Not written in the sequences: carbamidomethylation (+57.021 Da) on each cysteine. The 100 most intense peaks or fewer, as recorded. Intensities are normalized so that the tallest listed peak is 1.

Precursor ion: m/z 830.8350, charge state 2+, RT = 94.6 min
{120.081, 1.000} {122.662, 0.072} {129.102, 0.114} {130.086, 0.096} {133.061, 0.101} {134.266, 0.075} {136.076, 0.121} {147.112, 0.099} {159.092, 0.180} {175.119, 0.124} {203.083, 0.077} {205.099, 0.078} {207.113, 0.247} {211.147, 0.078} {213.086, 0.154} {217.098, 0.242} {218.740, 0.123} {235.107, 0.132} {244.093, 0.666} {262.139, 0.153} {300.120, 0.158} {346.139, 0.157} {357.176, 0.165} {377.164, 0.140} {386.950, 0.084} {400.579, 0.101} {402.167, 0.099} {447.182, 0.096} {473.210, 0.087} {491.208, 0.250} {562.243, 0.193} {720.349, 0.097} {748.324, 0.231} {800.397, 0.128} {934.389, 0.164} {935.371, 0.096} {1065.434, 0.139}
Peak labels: immonium F (120.081); y1-H2O (129.102); y1-NH3 (130.086); y1 (147.112); immonium W (159.092); internal MA (203.083); a2 (207.113); b2-H2O (217.098); b2 (235.107); y2 (262.139); b3-H2O (346.139); y3 (377.164); b4-H2O (447.182); y4 (491.208); y5 (562.243); y6 (748.324); y8 (934.389); y9 (1065.434)
Interpretation: FSETMMADWANDDK
P(correct): 0.99
Theoretical neutral mass: 1659.6545 Da
Precursor error: +0.6 ppm
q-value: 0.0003
Protein match: Ketol-acid reductoisomerase (NADP(+)) (ilvC, B4F1U6)

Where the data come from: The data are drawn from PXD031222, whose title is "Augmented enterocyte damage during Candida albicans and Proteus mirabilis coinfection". Species listed for the study: Candida albicans and Proteus mirabilis HI4320. Experimental condition: strain: HI4320; medium: KBM cell culture medium; treatment: none (unconditioned medium); time: 5 h. The digest was prepared with trypsin. Instrument: Q Exactive HF.